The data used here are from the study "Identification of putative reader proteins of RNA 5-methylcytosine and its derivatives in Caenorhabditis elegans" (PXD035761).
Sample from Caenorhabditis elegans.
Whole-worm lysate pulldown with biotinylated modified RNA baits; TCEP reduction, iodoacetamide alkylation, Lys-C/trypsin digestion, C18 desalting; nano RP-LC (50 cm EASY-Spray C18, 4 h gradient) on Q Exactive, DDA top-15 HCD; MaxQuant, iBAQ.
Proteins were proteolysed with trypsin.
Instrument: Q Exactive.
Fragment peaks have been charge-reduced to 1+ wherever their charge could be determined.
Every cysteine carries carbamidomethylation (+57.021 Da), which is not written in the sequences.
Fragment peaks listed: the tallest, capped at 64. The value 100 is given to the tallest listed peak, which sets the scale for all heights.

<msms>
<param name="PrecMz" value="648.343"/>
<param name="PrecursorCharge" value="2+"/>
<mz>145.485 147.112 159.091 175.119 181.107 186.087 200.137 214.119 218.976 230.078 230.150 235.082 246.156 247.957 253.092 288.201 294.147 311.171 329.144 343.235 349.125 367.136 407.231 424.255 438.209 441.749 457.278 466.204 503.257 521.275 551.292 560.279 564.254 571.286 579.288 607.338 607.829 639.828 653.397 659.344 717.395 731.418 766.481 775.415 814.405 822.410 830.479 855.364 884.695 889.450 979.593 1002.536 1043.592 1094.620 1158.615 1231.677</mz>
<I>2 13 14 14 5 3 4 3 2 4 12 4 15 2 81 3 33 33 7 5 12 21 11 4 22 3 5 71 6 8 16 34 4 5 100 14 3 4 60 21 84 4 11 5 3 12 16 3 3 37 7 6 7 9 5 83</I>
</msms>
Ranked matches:
1. HDNVIPVNIM[+15.9949]K	confident, 99%
PTMs: oxidation on M10
Chemical formula: C56H94N16O17S
Intensity explained: 74%
Cleavages seen: 9 of 10
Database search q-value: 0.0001
Protein match: Lipoamide acyltransferase component of branched-chain alpha-keto acid dehydrogenase complex, mitochondrial (dbt-1, Q23571)
Measured neutral mass: 1294.671 Da
Order not shown by the fragments: P6-V7
Peak labels: 147.112 (y1), 214.119 (NV internal), 230.078 (DN internal), 230.150 (y2-CH4SO), 235.082 (b2-H2O), 253.092 (b2), 294.147 (y2), 311.171 (PVN internal), 329.144 (DNV internal), 343.235 (y3-CH4SO), 349.125 (b3-H2O), 367.136 (b3), 407.231 (y3), 424.255 (NVIP internal), 438.209 (a4), 457.278 (y4-CH4SO), 466.204 (b4), 521.275 (y4), 551.292 (a5), 571.286 (PVNIM[+15.9949] internal), 579.288 (b5), 639.828 (parent-NH3(2+)), 653.397 (y6-CH4SO), 717.395 (y6), 766.481 (y7-CH4SO), 775.415 (b7), 830.479 (y7), 889.450 (b8), 979.593 (y9-CH4SO), 1002.536 (b9), 1043.592 (y9), 1094.620 (y10-CH4SO), 1158.615 (y10)